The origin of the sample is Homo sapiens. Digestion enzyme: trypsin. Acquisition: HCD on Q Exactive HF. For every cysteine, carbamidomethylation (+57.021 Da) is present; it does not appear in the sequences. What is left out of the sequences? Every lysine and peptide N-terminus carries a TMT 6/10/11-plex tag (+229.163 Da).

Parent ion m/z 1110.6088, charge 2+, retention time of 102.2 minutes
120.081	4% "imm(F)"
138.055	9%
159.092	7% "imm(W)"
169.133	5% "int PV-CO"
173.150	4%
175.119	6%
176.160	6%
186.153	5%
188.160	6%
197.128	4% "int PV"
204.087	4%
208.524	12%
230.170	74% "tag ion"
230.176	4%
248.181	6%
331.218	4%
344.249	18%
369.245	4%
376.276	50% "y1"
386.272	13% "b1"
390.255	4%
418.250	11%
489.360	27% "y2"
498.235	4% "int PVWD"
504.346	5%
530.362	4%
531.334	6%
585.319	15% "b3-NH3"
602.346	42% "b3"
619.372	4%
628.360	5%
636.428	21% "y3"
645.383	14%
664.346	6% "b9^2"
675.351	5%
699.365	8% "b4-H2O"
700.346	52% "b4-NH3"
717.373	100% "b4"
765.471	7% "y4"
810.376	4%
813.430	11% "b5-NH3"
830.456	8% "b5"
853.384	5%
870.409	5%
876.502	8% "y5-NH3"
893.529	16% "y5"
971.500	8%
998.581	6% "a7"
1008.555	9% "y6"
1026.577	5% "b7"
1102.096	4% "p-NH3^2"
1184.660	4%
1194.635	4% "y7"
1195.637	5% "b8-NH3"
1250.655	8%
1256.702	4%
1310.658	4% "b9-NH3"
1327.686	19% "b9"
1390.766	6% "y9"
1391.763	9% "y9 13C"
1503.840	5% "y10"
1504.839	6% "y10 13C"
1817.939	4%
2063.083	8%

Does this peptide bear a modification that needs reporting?
Nope.

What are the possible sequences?
RTDDIPVWDQEFLK, very high